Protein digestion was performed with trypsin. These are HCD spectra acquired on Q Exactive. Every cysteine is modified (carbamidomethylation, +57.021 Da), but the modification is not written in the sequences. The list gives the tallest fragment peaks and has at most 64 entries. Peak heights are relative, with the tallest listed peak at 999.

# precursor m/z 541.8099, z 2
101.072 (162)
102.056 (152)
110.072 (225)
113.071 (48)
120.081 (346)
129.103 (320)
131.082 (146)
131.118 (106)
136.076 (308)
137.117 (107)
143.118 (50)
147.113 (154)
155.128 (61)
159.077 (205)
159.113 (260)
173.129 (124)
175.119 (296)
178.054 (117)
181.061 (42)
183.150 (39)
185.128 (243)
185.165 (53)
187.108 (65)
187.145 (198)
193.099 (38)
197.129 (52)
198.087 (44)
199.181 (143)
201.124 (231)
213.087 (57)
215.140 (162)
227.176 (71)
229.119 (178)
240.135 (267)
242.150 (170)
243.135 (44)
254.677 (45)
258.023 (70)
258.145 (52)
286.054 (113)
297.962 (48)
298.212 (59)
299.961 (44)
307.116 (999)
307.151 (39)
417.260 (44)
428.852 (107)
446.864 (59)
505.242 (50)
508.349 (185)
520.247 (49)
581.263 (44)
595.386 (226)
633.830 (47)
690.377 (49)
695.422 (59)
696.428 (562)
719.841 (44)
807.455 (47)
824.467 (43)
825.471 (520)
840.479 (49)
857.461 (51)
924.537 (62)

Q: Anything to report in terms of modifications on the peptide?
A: Yes. To report: a heavy SILAC label on R10.

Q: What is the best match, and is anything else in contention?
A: ASVETSPLLR[+10.0083]
Match confidence: 0.99
Lower-ranked matches: -

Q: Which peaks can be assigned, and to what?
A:
* 102.06 = E immonium
* 131.08 = a2
* 159.08 = b2
* 185.13 = y1
* 240.14 = b3-H2O
* 258.15 = b3
* 298.21 = y2
* 508.35 = y4
* 595.39 = y5
* 696.43 = y6
* 807.46 = y7-H2O
* 825.47 = y7
* 924.54 = y8

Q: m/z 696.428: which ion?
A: What appears at m/z 696.428 is y6, namely the last 6 residues (TSPLLR), charge 1+.

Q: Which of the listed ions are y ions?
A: y1, y2, y4, y5, y6, y7 and y8.

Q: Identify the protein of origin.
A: Diphosphomevalonate decarboxylase (MVD, P53602, Homo sapiens), residues 217 to 226.

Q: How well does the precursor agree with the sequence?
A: The error is +4.2 ppm, given a calculated m/z of 541.8076.